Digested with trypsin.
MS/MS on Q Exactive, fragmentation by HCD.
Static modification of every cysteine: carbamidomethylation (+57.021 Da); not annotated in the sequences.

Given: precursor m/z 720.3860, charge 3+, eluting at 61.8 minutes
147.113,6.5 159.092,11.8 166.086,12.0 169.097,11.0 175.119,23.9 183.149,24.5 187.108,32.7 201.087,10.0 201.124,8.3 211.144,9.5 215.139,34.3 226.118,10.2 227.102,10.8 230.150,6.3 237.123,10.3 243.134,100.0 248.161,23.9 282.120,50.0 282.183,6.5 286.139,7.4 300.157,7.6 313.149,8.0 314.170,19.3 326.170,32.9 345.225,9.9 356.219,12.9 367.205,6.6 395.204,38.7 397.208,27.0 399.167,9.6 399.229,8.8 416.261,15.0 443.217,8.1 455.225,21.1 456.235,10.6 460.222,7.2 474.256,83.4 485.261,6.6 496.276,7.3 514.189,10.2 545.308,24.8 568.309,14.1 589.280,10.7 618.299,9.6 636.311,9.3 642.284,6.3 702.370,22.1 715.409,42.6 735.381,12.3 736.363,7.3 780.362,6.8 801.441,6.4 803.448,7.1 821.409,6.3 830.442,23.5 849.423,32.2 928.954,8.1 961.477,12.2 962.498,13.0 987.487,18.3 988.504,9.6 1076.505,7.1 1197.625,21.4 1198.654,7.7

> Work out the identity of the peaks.
147.113 y1, 230.150 y2-18, 248.161 y2, 282.120 b3, 286.139 y5-18(2+), 300.157 internal IDA, 326.170 internal PID, 395.204 b4, 397.208 internal PIDA, 455.225 internal PGSVN, 474.256 y4, 496.276 internal PIDAV, 568.309 internal PGSVNI, 589.280 y5, 618.299 b7-18, 636.311 b7, 702.370 y6, 735.381 b8, 801.441 y7, 849.423 b9, 962.498 b10, 987.487 y9, 1197.625 y11

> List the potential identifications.
SGHIPGSVNIPIDAVLDPETK
Confidence in the match: confident, 99%